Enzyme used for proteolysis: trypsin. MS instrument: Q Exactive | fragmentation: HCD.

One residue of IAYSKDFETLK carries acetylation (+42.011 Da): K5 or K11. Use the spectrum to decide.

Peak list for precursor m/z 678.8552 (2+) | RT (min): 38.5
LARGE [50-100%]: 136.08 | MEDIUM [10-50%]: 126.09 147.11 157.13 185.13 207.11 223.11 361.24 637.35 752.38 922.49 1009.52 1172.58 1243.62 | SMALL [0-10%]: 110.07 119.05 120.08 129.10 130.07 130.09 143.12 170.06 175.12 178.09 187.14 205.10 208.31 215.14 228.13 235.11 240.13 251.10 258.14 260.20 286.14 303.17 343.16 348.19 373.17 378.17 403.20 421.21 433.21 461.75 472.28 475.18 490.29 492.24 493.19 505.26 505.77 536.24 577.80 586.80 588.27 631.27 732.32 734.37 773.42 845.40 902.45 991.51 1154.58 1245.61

The location is K5: IAYSK(+42.01)DFETLK. A fit to y3 at 361.24, y5 at 637.35 and y6 at 752.38 is obtained with K5 and not with K11.

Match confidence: fairly confident
Marked peaks:
120.08 imm. F
126.09 imm. K(ac)-NH3
129.10 y1-H2O
130.09 y1-NH3
136.08 imm. Y
143.12 imm. K(ac)
147.11 y1
157.13 a2
185.13 b2
187.14 TL-CO internal
207.11 AY-CO internal
215.14 TL internal
223.11 YS-CO internal
235.11 AY internal
240.13 SK(+42.01)-H2O internal
251.10 YS internal
258.14 SK(+42.01) internal
260.20 y2
286.14 K(+42.01)D internal
303.17 b5++
348.19 b3
361.24 y3
373.17 SK(+42.01)D internal
378.17 FET internal
403.20 YSK(+42.01)-H2O internal
421.21 YSK(+42.01) internal
433.21 K(+42.01)DF internal
461.75 y7++
472.28 y4-H2O
490.29 y4
493.19 DFET internal
505.26 y8++
536.24 YSK(+42.01)D internal
586.80 y9++
637.35 y5
734.37 y6-H2O
752.38 y6
922.49 y7
991.51 y8-H2O
1009.52 y8
1154.58 y9-H2O
1172.58 y9
1243.62 y10